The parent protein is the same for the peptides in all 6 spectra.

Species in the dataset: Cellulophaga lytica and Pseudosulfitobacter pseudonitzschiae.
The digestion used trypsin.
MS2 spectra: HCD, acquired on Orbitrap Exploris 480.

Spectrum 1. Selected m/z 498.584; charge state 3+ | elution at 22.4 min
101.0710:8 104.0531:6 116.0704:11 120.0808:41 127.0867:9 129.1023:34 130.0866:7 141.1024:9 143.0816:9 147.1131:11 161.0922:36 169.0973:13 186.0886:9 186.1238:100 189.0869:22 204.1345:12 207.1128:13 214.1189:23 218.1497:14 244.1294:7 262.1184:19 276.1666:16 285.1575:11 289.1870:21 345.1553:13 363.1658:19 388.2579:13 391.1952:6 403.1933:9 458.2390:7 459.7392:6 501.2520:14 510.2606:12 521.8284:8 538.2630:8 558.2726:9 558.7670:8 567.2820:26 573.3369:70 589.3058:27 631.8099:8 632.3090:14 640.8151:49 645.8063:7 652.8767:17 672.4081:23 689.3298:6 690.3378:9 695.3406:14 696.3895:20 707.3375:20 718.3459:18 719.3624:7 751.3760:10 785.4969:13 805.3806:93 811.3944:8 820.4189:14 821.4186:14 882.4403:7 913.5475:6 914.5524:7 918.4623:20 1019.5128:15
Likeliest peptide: NVFNTISEGGRDGK
Match confidence: 0.99
Assignments:
147.1131 y1+
204.1345 y2+
589.3058 y6+
718.3459 y7+
805.3806 y8+
403.1933 y8++
918.4623 y9+
459.7392 y9++
1019.5128 y10+
510.2606 y10++
567.2820 y11++
640.8151 y12++
214.1189 b2+
645.8063 b12++
129.1023 y1-H2O+
130.0866 y1-NH3+
458.2390 y4-NH3+
501.2520 y10-H2O++
558.7670 y11-NH3++
631.8099 y12-H2O++
632.3090 y12-NH3++
558.2726 b5-H2O+
186.1238 a2+
262.1184 int(FN)
345.1553 int(FNT-H2O)
363.1658 int(FNT)
120.0808 imm F

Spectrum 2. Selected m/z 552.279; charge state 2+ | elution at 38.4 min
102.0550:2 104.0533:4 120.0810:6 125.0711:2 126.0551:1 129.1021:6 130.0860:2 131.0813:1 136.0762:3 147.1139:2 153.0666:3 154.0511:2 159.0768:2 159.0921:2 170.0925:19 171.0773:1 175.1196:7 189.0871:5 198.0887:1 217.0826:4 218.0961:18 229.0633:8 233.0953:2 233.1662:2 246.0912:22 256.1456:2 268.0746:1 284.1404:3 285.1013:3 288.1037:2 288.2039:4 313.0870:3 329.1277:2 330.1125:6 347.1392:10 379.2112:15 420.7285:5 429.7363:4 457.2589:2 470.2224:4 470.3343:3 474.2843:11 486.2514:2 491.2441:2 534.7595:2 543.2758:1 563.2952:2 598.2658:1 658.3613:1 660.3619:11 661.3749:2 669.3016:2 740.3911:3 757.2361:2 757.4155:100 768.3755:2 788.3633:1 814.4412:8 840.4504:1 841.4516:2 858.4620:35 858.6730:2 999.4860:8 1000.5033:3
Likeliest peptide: NMTPWWIR
Match confidence: 0.99
Assignments:
175.1196 y1+
288.2039 y2+
474.2843 y3+
660.3619 y4+
757.4155 y5+
379.2112 y5++
858.4620 y6+
429.7363 y6++
246.0912 b2+
347.1392 b3+
457.2589 y3-NH3+
740.3911 y5-NH3+
840.4504 y6-H2O+
420.7285 y6-H2O++
486.2514 y7-H2O++
229.0633 b2-NH3+
329.1277 b3-H2O+
330.1125 b3-NH3+
218.0961 a2+
543.2758 precursor-H2O++
233.0953 int(MT)
256.1456 int(PW-CO)
284.1404 int(PW)
470.2224 int(PWW)
104.0533 imm M
159.0921 imm W

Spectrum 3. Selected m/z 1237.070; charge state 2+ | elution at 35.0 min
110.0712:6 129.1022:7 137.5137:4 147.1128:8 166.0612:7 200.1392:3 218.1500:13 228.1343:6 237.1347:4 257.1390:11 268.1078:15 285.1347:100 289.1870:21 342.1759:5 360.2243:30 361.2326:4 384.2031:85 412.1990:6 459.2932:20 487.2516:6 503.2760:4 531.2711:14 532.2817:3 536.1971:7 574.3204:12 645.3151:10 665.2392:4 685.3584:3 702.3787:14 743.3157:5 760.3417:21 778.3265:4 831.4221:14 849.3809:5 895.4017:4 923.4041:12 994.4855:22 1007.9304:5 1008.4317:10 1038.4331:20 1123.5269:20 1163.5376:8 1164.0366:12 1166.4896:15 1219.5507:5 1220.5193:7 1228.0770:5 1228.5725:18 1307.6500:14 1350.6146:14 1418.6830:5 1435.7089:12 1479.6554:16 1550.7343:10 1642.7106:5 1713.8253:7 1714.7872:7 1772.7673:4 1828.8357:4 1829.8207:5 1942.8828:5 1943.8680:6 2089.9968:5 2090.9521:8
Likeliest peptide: FHVFNDYDQALEYEQDVAAAK
Match confidence: 0.99
Assignments:
147.1128 y1+
218.1500 y2+
289.1870 y3+
360.2243 y4+
459.2932 y5+
574.3204 y6+
702.3787 y7+
831.4221 y8+
994.4855 y9+
1123.5269 y10+
1307.6500 y12+
1435.7089 y13+
1550.7343 y14+
1828.8357 y16+
1942.8828 y17+
1163.5376 y20++
285.1347 b2+
384.2031 b3+
531.2711 b4+
645.3151 b5+
760.3417 b6+
923.4041 b7+
1038.4331 b8+
1166.4896 b9+
1350.6146 b11+
1479.6554 b12+
1642.7106 b13+
1007.9304 b16++
129.1022 y1-H2O+
200.1392 y2-H2O+
685.3584 y7-NH3+
1418.6830 y13-NH3+
743.3157 b6-NH3+
257.1390 a2+
503.2760 a4+
237.1347 int(HV)
536.1971 int(YEQD)
110.0712 imm H
1008.4317 b16++ M+1
1164.0366 y20++ M+1

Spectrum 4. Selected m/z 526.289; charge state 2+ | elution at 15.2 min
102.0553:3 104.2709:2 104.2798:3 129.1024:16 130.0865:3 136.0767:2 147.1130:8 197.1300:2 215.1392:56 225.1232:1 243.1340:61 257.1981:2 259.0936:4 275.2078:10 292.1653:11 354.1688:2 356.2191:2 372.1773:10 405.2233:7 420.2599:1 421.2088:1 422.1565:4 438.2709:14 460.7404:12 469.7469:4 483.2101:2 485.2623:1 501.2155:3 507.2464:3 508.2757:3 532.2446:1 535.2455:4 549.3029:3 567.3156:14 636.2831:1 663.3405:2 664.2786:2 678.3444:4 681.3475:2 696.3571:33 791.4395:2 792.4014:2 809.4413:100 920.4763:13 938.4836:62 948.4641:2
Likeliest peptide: IEIEEYKK
Match confidence: 0.99
Assignments:
147.1130 y1+
275.2078 y2+
438.2709 y3+
567.3156 y4+
696.3571 y5+
809.4413 y6+
405.2233 y6++
938.4836 y7+
469.7469 y7++
243.1340 b2+
356.2191 b3+
485.2623 b4+
129.1024 y1-H2O+
130.0865 y1-NH3+
257.1981 y2-H2O+
420.2599 y3-H2O+
549.3029 y4-H2O+
678.3444 y5-H2O+
920.4763 y7-H2O+
460.7404 y7-H2O++
225.1232 b2-H2O+
215.1392 a2+
259.0936 int(EE)
292.1653 int(YK)
354.1688 int(EIE-H2O)
372.1773 int(EIE)
421.2088 int(EYK)
422.1565 int(EEY)
102.0553 imm E
136.0767 imm Y

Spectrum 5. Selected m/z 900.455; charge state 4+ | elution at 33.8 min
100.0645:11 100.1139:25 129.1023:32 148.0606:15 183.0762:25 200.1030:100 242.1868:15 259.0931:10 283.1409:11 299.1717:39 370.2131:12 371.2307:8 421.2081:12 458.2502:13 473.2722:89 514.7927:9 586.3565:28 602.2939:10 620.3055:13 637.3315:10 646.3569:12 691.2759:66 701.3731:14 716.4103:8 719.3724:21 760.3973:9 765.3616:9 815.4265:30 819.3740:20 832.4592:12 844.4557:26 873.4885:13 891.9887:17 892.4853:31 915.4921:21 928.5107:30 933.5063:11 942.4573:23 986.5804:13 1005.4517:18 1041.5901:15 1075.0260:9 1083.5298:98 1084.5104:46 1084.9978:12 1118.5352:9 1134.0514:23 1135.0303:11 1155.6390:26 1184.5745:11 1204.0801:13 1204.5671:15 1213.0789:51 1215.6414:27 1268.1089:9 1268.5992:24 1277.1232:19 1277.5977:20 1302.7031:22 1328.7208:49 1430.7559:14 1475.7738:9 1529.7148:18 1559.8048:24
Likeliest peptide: AQVASYVLTLQGTTPANPKEPQGEIWKPESTEE
Match confidence: 0.99
Assignments:
148.0606 y1+
691.2759 y6+
819.3740 y7+
1005.4517 y8+
1118.5352 y9+
1529.7148 y13+
765.3616 y13++
942.4573 y16++
1083.5298 y19++
1134.0514 y20++
1184.5745 y21++
1213.0789 y22++
1277.1232 y23++
200.1030 b2+
299.1717 b3+
370.2131 b4+
620.3055 b6+
719.3724 b7+
832.4592 b8+
933.5063 b9+
259.0931 y2-H2O+
1204.0801 y22-H2O++
1204.5671 y22-NH3++
1268.1089 y23-H2O++
1268.5992 y23-NH3++
183.0762 b2-NH3+
602.2939 b6-H2O+
701.3731 b7-H2O+
815.4265 b8-NH3+
915.4921 b9-H2O+
283.1409 int(PAN)
421.2081 int(VASY)
637.3315 int(PANPKE)
Likely interfering peptide: LKEQFNLLNDIPSAAK [z=2] - b2+ 242.1868, b3+ 371.2307, y5+ 473.2722, y6+ 586.3565, b5+ 646.3569, b6+ 760.3973, b7+ 873.4885, y9+ 928.5107, y10+ 1041.5901, y11+ 1155.6390, b10+ 1215.6414, y12+ 1302.7031, b11+ 1328.7208, y14+ 1559.8048

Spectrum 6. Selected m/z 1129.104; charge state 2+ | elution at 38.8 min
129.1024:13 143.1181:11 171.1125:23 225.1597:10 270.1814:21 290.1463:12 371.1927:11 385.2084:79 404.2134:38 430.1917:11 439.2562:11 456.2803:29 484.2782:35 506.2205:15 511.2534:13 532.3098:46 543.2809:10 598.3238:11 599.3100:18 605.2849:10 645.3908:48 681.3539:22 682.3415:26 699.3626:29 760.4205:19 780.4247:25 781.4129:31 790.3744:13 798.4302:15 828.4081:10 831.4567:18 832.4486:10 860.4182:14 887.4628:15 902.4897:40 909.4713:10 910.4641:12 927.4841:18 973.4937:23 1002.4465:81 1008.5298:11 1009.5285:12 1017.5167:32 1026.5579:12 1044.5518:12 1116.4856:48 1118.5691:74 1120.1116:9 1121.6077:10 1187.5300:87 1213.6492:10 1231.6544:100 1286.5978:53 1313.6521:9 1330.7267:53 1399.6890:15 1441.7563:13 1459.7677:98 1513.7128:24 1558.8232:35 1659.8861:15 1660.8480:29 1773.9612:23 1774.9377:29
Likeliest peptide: GLVDVNTVEVLTDAADIKAGEK
Match confidence: 0.99
Assignments:
404.2134 y4+
532.3098 y5+
645.3908 y6+
760.4205 y7+
831.4567 y8+
902.4897 y9+
1017.5167 y10+
1118.5691 y11+
1231.6544 y12+
1330.7267 y13+
1459.7677 y14+
1558.8232 y15+
1659.8861 y16+
887.4628 y17++
171.1125 b2+
270.1814 b3+
385.2084 b4+
484.2782 b5+
598.3238 b6+
699.3626 b7+
798.4302 b8+
927.4841 b9+
1026.5579 b10+
129.1024 y1-H2O+
1213.6492 y12-H2O+
1441.7563 y14-H2O+
681.3539 b7-H2O+
682.3415 b7-NH3+
780.4247 b8-H2O+
781.4129 b8-NH3+
909.4713 b9-H2O+
910.4641 b9-NH3+
1008.5298 b10-H2O+
1009.5285 b10-NH3+
1121.6077 b11-H2O+
143.1181 a2+
456.2803 a5+
1120.1116 precursor-H2O++
371.1927 int(AADI)
430.1917 int(DVNT)

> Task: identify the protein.
Cytochrome c class I (Celly_2052, F0RE99, Cellulophaga lytica).

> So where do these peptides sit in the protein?
NMTPWWIR (3-10), FHVFNDYDQALEYEQDVAAAK (147-167), IEIEEYKK (168-175), GLVDVNTVEVLTDAADIKAGEK (179-200), NVFNTISEGGRDGK (235-248), AQVASYVLTLQGTTPANPKEPQGEIWKPESTEE (263-295).

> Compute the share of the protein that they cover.
Residues covered: 106; residues in the protein: 295; coverage: 36%.